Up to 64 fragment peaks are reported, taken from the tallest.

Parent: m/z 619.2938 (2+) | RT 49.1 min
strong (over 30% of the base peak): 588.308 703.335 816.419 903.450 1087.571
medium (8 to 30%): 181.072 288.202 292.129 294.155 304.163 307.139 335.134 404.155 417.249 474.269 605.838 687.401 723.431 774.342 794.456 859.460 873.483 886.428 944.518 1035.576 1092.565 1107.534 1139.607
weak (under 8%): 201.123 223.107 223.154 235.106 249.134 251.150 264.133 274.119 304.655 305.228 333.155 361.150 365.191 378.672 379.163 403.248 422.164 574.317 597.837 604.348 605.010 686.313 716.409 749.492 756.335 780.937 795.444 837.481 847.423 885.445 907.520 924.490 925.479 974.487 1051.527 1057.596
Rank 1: (carb)-SGFSLDNGELR (near certain, 99%)
Mods: carbamylation on the N-terminus
Molecular formula: C51H80N16O20
Calculated monoisotopic mass: 1236.5735 Da
Precursor error: -0.3 ppm
Share of listed intensity explained: 49%
Bonds covered: 8 of 10
Protein: NSFL1 cofactor p47 (NSFL1C, Q9UNZ2)
Location: 189-199
Peak identities: {"201.123": "int SL", "235.106": "int FS", "274.119": "int GFS-H2O", "288.202": "y2", "292.129": "int GFS", "307.139": "a3", "335.134": "b3", "404.155": "b4-H2O", "417.249": "y3", "422.164": "b4", "474.269": "y4", "588.308": "y5", "686.313": "y6-NH3", "703.335": "y6", "816.419": "y7", "885.445": "y8-H2O", "886.428": "y8-NH3", "903.450": "y8", "1107.534": "y10"}

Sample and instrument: The sample derives from Homo sapiens. Conditions of this sample: strain: BT-474; material: cultured breast cancer cells; extract: full proteome, hydrophilic strong anion exchange fractionation; fraction: 10. Proteolysis: trypsin. Method used for fragmentation: HCD.